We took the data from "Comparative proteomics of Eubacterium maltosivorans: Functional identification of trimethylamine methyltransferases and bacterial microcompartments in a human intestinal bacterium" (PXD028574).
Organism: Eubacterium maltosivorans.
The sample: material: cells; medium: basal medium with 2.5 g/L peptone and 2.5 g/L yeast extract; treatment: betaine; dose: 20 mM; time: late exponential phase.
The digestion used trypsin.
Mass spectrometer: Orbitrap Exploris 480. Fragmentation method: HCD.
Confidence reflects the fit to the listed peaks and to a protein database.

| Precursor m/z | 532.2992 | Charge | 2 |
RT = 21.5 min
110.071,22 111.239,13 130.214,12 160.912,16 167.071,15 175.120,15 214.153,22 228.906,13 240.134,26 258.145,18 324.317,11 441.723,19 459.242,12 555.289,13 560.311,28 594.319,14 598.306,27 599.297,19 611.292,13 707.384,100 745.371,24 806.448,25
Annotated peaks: 175.12 [y1+], 240.13 [b3-H2O+], 258.15 [b3+], 560.31 [y6+], 707.38 [y7+], 806.45 [y8+]
First choice: GSLVFVTGGAR, probability 90%
Elemental formula: C47H78N14O14
Monoisotopic mass: 1062.5822 Da
Cleavages seen: 4 of 10
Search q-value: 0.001
Source protein: Adenosylcobinamide kinase (CPZ25_016845, A0A4P9CDG1)
Position in protein: 2-12
Neutral mass: 1062.584 Da